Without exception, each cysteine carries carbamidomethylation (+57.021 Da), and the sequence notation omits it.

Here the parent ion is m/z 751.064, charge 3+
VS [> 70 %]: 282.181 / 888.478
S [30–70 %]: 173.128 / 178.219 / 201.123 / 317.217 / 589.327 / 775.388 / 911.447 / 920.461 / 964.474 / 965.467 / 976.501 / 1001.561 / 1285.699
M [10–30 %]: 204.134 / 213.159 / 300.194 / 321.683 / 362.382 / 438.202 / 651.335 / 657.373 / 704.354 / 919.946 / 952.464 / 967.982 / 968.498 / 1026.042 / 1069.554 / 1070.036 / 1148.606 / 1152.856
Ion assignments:
ion	m/z
y2	204.13
y3	317.22
y6	589.33
y7	704.35
y8	775.39
y9	888.48
y10	1001.56
y12	1285.70
y17²⁺	919.95
y18²⁺	976.50
y18³⁺	651.34
y19²⁺	1026.04
y20²⁺	1069.55
b2	201.12
b3	300.19
b18²⁺	967.98
y17-NH3²⁺	911.45
b3-H2O	282.18
a2	173.13
int. VL	213.16
Rank 1: LSVLNNSHTHFILADNGTLGK (99%)
PTMs: none; Calculated monoisotopic mass: 2250.1757 Da; Explained intensity: 67%; Bond coverage: 12 of 20; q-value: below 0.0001; From protein: Transient receptor potential cation channel subfamily M member 1 (TRPM1, Q7Z4N2); Species: Homo sapiens

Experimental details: The sample under study is from Homo sapiens. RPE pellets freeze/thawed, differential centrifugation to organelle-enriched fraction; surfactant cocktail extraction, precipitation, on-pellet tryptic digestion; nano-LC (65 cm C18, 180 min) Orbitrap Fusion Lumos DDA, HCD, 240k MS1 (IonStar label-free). Sample details: material: retinal pigment epithelium, organelle-enriched fraction; clinical group: no AMD (Minnesota Grading System stage 1). Peptides were generated by digestion with trypsin. The instrument in this experiment was Orbitrap Fusion Lumos.